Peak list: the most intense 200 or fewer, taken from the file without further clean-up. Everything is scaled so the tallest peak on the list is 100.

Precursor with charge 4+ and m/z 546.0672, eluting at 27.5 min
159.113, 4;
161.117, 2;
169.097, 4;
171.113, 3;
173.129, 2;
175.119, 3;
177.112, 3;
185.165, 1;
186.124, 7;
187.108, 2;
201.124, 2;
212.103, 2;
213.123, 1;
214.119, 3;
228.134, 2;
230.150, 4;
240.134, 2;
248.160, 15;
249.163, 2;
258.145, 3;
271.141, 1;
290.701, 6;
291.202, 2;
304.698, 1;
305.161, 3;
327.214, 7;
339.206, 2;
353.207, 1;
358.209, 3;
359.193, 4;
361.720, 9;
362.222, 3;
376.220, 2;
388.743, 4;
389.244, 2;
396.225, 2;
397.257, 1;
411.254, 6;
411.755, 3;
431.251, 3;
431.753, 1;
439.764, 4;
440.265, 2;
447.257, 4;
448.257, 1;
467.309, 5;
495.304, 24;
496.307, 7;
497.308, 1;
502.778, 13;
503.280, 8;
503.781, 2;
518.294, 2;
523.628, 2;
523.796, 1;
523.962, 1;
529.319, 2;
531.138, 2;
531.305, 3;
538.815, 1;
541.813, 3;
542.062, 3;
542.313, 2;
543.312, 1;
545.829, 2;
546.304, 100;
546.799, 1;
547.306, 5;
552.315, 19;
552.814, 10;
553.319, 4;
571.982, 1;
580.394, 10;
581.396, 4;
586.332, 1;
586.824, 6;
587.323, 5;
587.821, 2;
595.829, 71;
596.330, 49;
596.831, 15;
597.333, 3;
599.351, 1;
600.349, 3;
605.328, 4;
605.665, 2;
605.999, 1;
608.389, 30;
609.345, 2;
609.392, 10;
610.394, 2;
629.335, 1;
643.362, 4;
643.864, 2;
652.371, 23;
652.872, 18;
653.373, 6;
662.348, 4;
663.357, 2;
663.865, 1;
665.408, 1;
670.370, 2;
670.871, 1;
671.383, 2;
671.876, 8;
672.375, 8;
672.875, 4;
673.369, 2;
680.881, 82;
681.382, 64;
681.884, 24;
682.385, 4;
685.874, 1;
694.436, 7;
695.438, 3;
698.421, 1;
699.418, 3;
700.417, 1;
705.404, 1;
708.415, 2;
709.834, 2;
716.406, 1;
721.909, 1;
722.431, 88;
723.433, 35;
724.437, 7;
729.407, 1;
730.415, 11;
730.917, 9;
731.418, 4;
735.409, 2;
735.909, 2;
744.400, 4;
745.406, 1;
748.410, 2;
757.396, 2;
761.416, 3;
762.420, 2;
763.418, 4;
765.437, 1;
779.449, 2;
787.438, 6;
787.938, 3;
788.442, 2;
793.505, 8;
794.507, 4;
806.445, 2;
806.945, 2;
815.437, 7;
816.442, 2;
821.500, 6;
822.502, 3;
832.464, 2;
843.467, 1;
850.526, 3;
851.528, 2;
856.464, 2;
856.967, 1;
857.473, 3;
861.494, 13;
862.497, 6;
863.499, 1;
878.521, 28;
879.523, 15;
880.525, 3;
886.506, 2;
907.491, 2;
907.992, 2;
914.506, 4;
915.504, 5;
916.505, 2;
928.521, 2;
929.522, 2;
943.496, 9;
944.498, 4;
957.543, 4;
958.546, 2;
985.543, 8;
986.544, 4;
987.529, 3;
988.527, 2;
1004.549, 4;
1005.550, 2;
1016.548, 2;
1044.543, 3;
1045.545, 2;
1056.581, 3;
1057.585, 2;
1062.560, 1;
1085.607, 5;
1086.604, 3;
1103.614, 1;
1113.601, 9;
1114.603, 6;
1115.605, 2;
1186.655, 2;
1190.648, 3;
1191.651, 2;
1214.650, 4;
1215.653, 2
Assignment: GIRPAINVGLSVSRVGSAAQTK
Reliability: 0.99
Calculated monoisotopic mass: 2180.2389 Da | Mass error: +0.3 ppm | Share of listed intensity explained: 75% | Bond coverage: 17 of 21 | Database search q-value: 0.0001 | Protein's organism: Drosophila melanogaster
Fragment annotation:
y2: 248.160
y3: 376.220
y4: 447.257
y5: 518.294
y6: 605.328
y7: 662.348
y8: 761.416
y10: 1004.549
y10++: 502.778
y11: 1103.614
y11++: 552.315
y12: 1190.648
y12++: 595.829
y13++: 652.371
y14++: 680.881
y15++: 730.415
y16++: 787.438
b2: 171.113
b3: 327.214
b5: 495.304
b6: 608.389
b6++: 304.698
b7: 722.431
b7++: 361.720
b8: 821.500
b8++: 411.254
b9: 878.521
b9++: 439.764
y2-H2O: 230.150
y3-H2O: 358.209
y3-NH3: 359.193
y10-NH3: 987.529
y11-H2O: 1085.607
y12-H2O++: 586.824
y13-H2O++: 643.362
y14-H2O++: 671.876
y15-NH3++: 721.909
b7-NH3: 705.404
b7-NH3++: 353.207
b9-NH3: 861.494
b9-NH3++: 431.251
b11-NH3++: 531.305
a5: 467.309
a6: 580.394
a7: 694.436
a8: 793.505
a9: 850.526
p-NH3++++: 541.813
internal-SV-CO: 159.113
internal-PA: 169.097
internal-LS-CO: 173.129
internal-NV-CO: 186.124
internal-SV: 187.108
internal-LS: 201.124
internal-NV: 214.119
internal-IN: 228.134
internal-GLS-H2O: 240.134
internal-GLS: 258.145
internal-NVG: 271.141
internal-PAIN: 396.225
y2 M+1: 249.163
b7++ M+1: 362.222
b8++ M+1: 411.755
b9-NH3++ M+1: 431.753
b9++ M+1: 440.265
y4 M+1: 448.257
b5 M+1: 496.307
b5 M+2: 497.308
y10++ M+1: 503.280
y10++ M+2: 503.781
p-NH3++++ M+1: 542.062
p-NH3++++ M+2: 542.313
y11++ M+1: 552.814
y11++ M+2: 553.319
a6 M+1: 581.396
y12-H2O++ M+1: 587.323
y12-H2O++ M+2: 587.821
y12++ M+1: 596.330
y12++ M+2: 596.831
y12++ M+3: 597.333
b6 M+1: 609.392
b6 M+2: 610.394
y13-H2O++ M+1: 643.864
y13++ M+1: 652.872
y13++ M+2: 653.373
y7 M+1: 663.357
y14-H2O++ M+1: 672.375
y14-H2O++ M+2: 672.875
y14++ M+1: 681.382
y14++ M+2: 681.884
y14++ M+3: 682.385
a7 M+1: 695.438
b7 M+1: 723.433
b7 M+2: 724.437
y15++ M+1: 730.917
y15++ M+2: 731.418
y8 M+1: 762.420
y16++ M+1: 787.938
y16++ M+2: 788.442
a8 M+1: 794.507
b8 M+1: 822.502
a9 M+1: 851.528
b9-NH3 M+1: 862.497
b9-NH3 M+2: 863.499
b9 M+1: 879.523
b9 M+2: 880.525
y10-NH3 M+1: 988.527
y10 M+1: 1005.550
y11-H2O M+1: 1086.604
y12 M+1: 1191.651

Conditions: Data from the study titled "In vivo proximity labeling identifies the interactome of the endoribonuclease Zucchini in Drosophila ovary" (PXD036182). Sample from Drosophila melanogaster. The sample: material: ovary; genotype: transgenic Zucchini-TurboID; treatment: bait: Zucchini-TurboID; extract: streptavidin-enriched biotinylated peptides. Digest: trypsin. The instrument was Orbitrap Eclipse, and the fragmentation method was HCD.